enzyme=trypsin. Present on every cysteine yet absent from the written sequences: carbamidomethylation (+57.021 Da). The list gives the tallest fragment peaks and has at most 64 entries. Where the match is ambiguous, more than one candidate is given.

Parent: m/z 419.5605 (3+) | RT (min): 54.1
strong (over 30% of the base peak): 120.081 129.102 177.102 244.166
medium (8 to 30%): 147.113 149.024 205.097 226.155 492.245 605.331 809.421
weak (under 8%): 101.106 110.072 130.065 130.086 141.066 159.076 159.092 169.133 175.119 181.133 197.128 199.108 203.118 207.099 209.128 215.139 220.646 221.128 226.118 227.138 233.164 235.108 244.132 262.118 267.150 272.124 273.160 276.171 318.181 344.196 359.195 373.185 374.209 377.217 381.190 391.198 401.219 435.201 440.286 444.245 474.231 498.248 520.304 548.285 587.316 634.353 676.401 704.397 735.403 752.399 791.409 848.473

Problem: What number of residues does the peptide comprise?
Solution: It has 11 residues.

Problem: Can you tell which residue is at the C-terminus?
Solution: The residue is lysine (K).

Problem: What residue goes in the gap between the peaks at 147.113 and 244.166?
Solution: The interval measures 97.053 and matches proline (P), residue mass 97.053.

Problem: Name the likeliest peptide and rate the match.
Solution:
* GFGFLTFKDPK, probability 99%

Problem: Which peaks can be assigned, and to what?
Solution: {"120.081": "immonium F", "244.166": "y2", "177.102": "a2", "129.102": "y1-H2O", "205.097": "b2", "147.113": "y1", "226.155": "y2-H2O", "492.245": "int(TFKD)", "735.403": "y6", "391.198": "int(FKD)", "130.086": "y1-NH3", "276.171": "int(FK)", "318.181": "int(GFL)", "101.106": "immonium K", "215.139": "int(LT)", "377.217": "int(TFK)", "262.118": "b3", "634.353": "y5", "227.138": "y2-NH3", "359.195": "y3", "498.248": "b9-H2O²⁺", "197.128": "int(LT-H2O)"}

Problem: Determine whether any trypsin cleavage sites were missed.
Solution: Cleavage did not occur after K8; the total is 1.